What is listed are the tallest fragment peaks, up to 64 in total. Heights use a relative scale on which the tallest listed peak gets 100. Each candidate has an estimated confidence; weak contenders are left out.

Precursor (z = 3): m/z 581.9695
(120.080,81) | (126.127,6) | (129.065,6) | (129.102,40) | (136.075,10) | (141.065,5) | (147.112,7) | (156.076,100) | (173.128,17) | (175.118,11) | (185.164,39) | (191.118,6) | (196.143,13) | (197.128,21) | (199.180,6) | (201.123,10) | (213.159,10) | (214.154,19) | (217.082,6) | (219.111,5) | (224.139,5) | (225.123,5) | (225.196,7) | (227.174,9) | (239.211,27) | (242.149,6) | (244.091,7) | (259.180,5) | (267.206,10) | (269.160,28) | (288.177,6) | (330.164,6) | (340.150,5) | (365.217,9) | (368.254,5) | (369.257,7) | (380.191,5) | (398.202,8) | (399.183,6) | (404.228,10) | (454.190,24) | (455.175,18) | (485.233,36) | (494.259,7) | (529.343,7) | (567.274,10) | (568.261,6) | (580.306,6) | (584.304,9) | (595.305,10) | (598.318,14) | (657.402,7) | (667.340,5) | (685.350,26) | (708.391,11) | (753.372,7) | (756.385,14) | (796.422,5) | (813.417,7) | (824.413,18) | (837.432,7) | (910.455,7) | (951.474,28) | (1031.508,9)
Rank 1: QLDDLKGAFASLSELH
Est. probability: 99%
Could also be: none
Modified residues: none | Monoisotopic mass: 1742.8839 Da | Share of listed intensity explained: 59% | Cleavages seen: 10 of 15 | From protein: Hemoglobin fetal subunit beta (P02081) | Species: Bos taurus | Residues whose order the peaks leave open: Q1-L2, D3-L5, G7-F9
Assigned peaks:
(120.080,81) = Imm-F | (126.127,6) = n/a | (129.065,6) = internal-GA | (129.102,40) = n/a | (136.075,10) = n/a | (141.065,5) = n/a | (147.112,7) = n/a | (156.076,100) = y1+ | (173.128,17) = internal-SL-CO | (175.118,11) = n/a | (185.164,39) = n/a | (191.118,6) = internal-AF-CO | (196.143,13) = n/a | (197.128,21) = n/a | (199.180,6) = n/a | (201.123,10) = internal-SL | (213.159,10) = n/a | (214.154,19) = a2+ | (217.082,6) = internal-SE | (219.111,5) = internal-AF | (224.139,5) = b2-H2O+ | (225.123,5) = b2-NH3+ | (225.196,7) = n/a | (227.174,9) = n/a | (239.211,27) = n/a | (242.149,6) = b2+ | (244.091,7) = n/a | (259.180,5) = n/a | (267.206,10) = n/a | (269.160,28) = y2+ | (288.177,6) = n/a | (330.164,6) = internal-LSE | (340.150,5) = b3-NH3+ | (365.217,9) = n/a | (368.254,5) = n/a | (369.257,7) = n/a | (380.191,5) = y3-H2O+ | (398.202,8) = y3+ | (399.183,6) = n/a | (404.228,10) = internal-KGAF | (454.190,24) = b4-H2O+ | (455.175,18) = b4-NH3+ | (485.233,36) = y4+ | (494.259,7) = n/a | (529.343,7) = n/a | (567.274,10) = b5-H2O+ | (568.261,6) = b5-NH3+ | (580.306,6) = y11++ | (584.304,9) = n/a | (595.305,10) = n/a | (598.318,14) = y5+ | (657.402,7) = n/a | (667.340,5) = y6-H2O+ | (685.350,26) = y6+ | (708.391,11) = n/a | (753.372,7) = b7-NH3+ | (756.385,14) = y7+ | (796.422,5) = n/a | (813.417,7) = n/a | (824.413,18) = b8-NH3+ | (837.432,7) = n/a | (910.455,7) = n/a | (951.474,28) = n/a | (1031.508,9) = y10+

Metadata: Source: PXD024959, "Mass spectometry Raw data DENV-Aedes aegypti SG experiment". Organisms in this study: Aedes aegypti and Dengue virus. Digestion was done with trypsin.